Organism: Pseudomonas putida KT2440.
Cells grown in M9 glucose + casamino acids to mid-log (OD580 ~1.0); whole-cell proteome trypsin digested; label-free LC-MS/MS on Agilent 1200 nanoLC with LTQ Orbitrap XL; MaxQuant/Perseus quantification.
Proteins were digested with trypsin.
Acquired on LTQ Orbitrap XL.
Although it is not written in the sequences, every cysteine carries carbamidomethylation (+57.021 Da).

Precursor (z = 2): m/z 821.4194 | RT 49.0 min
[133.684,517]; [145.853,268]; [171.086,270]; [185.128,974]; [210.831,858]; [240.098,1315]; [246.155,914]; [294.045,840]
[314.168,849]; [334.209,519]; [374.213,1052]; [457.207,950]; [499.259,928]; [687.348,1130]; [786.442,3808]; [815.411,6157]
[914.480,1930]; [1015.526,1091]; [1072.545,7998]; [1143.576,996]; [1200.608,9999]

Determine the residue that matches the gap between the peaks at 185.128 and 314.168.
The peaks are 129.040 apart, matching glutamate (E) with residue mass 129.043.

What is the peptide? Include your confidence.
LAEQGAGTVQNAQQAR
Posterior probability: 99%

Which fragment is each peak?
b2 185.128
y2 246.155
b3 314.168
y3 374.213
y6 687.348
y7 815.411
y8 914.480
y9 1015.526
y10 1072.545
y11 1143.576
y12 1200.608

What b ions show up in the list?
b2 and b3.

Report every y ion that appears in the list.
y2, y3, y6, y7, y8, y9, y10, y11 and y12.

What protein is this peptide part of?
Multidrug efflux MFS membrane fusion protein (PP_1272, Q88NE0), residues 154 to 169.

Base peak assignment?
m/z 1200.608 is labelled y12, which refers to the last 12 residues (GAGTVQNAQQAR), charge 1+.